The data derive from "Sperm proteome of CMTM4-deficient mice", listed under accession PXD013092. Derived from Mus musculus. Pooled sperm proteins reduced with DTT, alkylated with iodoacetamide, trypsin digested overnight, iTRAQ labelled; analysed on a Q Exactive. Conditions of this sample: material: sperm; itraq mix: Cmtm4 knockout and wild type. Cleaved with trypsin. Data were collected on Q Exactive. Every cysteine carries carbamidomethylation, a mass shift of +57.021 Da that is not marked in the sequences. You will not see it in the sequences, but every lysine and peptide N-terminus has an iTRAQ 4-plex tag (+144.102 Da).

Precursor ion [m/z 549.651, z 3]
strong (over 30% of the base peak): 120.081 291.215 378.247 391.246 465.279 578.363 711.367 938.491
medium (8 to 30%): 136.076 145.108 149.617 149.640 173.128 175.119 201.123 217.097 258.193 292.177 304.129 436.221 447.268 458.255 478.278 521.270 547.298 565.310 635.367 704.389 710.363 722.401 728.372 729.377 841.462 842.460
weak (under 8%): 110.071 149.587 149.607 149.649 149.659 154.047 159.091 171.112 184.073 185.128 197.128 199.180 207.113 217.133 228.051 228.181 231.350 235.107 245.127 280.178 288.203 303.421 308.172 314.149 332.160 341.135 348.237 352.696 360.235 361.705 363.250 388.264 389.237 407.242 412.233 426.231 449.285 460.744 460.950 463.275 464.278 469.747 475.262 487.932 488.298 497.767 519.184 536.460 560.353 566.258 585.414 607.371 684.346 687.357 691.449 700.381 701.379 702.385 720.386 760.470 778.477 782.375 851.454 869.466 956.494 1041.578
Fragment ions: y1 = 291.215, y2 = 378.247, y3 = 465.279, y4 = 578.363, y5 = 691.449, y6 = 778.477, y7++ = 463.275, b1 = 292.177, b2 = 391.246, b3 = 488.298, b4 = 635.367, b5 = 722.401, b6 = 869.466, b7 = 956.494, y2-H2O = 360.235, y3-H2O = 447.268, y4-H2O = 560.353, y6-H2O = 760.470, b5-H2O = 704.389, b6-H2O = 851.454, b7-H2O = 938.491, a2 = 363.250, a4 = 607.371, internal SL-CO = 173.128, internal VP = 197.128, internal SL = 201.123, internal FS-CO = 207.113, internal FS-H2O = 217.097, internal PF-CO = 217.133, internal FS = 235.107, internal PF = 245.127, internal PFS-H2O = 314.149, internal PFS = 332.160, internal PFSFS = 566.258, immonium F = 120.081, whole tag = 145.108
Putative peptide: FVPFSFSLLSSK - high
Mods: only the fixed ones
Molecular formula: C75[13C]6H123N15[15N]2O19
Intensity explained: 58%
Cleavages seen: 11 of 11
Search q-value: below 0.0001
Protein: V-type proton ATPase 116 kDa subunit a 2 (Atp6v0a2, P15920)
Protein positions: 837-848
Protein's organism: Mus musculus
Precursor neutral mass: 1645.931 Da
Stretches of unproven order: none